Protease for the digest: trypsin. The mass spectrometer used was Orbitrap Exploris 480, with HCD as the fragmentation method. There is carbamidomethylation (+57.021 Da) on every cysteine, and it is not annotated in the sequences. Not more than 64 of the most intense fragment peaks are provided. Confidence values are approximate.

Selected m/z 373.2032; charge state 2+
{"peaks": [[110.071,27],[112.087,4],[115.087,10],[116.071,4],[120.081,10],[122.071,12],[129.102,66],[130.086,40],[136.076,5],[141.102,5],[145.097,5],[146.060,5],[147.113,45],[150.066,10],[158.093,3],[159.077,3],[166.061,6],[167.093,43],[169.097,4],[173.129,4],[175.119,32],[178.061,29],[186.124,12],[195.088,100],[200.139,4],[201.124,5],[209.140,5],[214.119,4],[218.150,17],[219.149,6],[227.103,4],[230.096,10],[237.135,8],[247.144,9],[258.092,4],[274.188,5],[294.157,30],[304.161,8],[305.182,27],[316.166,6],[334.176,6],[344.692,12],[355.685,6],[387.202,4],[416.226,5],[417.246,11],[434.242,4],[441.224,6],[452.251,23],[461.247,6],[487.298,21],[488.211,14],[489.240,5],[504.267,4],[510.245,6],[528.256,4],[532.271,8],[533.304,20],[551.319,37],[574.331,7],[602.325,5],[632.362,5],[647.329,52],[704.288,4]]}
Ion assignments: 110.071 (H immonium), 120.081 (F immonium), 129.102 (y1-H2O), 130.086 (y1-NH3), 147.113 (y1), 159.077 (int. SA), 167.093 (a2), 195.088 (b2), 200.139 (y2-H2O), 201.124 (y2-NH3), 209.140 (int. HV-CO), 218.150 (y2), 219.149 (int. VF-CO), 237.135 (int. HV), 247.144 (int. VF), 294.157 (b3), 305.182 (y3), 316.166 (int. VFS-H2O), 334.176 (int. VFS), 344.692 (y6 2+), 434.242 (y4-H2O), 441.224 (b4), 452.251 (y4), 510.245 (b5-H2O), 528.256 (b5), 533.304 (y5-H2O), 551.319 (y5)
Likeliest peptide: GHVFSAK
How sure: 0.99
Alternative assignments: -
PTMs: none | Chemical formula: C34H52N10O9 | Calculated monoisotopic mass: 744.3919 Da | Error: -0.0 ppm | Explained intensity: 63% | Backbone bonds with an ion: 6 of 6 | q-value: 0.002 | Measured neutral mass: 744.392 Da | Stretches of unproven order: none